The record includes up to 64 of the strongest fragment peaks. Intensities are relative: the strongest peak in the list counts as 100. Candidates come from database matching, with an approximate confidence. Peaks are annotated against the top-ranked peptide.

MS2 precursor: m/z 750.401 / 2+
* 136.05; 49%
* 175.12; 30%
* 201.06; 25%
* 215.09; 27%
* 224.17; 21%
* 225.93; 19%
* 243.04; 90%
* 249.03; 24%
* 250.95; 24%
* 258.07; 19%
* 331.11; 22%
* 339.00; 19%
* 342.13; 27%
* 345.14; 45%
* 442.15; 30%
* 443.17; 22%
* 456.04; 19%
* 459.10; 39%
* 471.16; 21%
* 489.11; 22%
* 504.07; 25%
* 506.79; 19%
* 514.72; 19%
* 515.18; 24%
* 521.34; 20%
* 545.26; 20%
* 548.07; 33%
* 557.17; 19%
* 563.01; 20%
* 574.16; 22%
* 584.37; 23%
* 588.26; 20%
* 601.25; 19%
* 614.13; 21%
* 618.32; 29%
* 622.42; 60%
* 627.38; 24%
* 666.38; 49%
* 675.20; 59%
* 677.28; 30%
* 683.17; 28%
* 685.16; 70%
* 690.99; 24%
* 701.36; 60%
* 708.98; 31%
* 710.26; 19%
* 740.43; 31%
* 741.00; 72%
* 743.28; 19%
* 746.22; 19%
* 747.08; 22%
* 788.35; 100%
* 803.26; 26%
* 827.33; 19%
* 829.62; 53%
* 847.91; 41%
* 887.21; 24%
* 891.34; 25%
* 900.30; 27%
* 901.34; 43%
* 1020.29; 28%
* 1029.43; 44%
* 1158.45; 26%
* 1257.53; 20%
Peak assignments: y3 345.14 | y4 459.10 | y5 588.26 | y6 675.20 | y7 788.35 | y8 901.34 | y9 1029.43 | y9 2+ 515.18 | y10 1158.45 | y11 1257.53 | b2 243.04 | b3 342.13 | b4 471.16 | a2 215.09 | y4-NH3 or y8-H2O 2+ 442.15 | parent-H2O 2+ 741.00
Suggested sequence: LEVEQILSENPTK
Assignment confidence: 99%
Modified residues: none | Formula: C65H110N16O24 | Calculated mass: 1498.7879 Da | Intensity explained: 34% | Bond coverage: 9 of 12 | Taxon: Trichodesmium erythraeum | Precursor neutral mass: 1498.787 Da | Order not fixed by the main ion series: L1-E2, P11-K13

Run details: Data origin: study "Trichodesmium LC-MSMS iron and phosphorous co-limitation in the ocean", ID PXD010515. Taxonomy: Trichodesmium erythraeum IMS101. Recorded for this sample: strain: IMS101. Digest: trypsin. Instrument used: Orbitrap Fusion. Expect fragment mass errors of up to 0.5 m/z.